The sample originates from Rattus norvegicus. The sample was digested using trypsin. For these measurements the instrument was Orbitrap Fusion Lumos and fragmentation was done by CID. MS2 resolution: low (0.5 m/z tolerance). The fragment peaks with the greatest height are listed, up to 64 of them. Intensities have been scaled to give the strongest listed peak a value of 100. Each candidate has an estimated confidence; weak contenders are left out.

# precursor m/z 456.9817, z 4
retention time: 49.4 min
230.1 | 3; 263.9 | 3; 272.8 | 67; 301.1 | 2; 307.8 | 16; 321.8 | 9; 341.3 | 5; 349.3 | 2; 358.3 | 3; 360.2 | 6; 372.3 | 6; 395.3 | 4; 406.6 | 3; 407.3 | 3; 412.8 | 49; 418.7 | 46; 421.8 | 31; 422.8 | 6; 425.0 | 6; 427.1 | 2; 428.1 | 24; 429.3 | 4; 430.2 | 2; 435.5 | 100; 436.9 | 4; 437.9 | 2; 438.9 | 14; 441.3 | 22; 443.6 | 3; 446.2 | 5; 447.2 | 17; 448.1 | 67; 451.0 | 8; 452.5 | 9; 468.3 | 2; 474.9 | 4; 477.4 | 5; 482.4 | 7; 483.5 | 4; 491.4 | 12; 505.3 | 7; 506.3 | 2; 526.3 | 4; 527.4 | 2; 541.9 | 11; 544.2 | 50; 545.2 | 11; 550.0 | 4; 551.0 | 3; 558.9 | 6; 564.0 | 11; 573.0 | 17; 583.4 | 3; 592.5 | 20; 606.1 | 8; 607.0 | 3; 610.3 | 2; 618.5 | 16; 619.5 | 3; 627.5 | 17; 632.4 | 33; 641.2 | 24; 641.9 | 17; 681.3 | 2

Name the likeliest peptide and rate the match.
(+229.16)-QFHTTHYHPSNAR
How sure: almost certain, 99%

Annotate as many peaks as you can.
272.8 (y5^2), 544.2 (y5), 632.4 (b8-H2O^2), 428.1 (b8^3), 641.2 (b8^2), 592.5 (y10^2), 573.0 (b7^2), 447.2 (y4), 491.4 (y8^2 or b6^2), 545.2 (y5 iso1), 541.9 (y9^2), 452.5 (p-H2O^4), 505.3 (b2), 360.2 (y3), 358.3 (b1), 506.3 (b2 iso1), 681.3 (y6)

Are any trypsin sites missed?
None.

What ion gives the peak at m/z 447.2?
At m/z 447.2: y4, corresponding to the last 4 residues (SNAR), charge 1+.

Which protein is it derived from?
Presequence protease, mitochondrial (Pitrm1, A0A0G2K6D5), residues 251 to 263.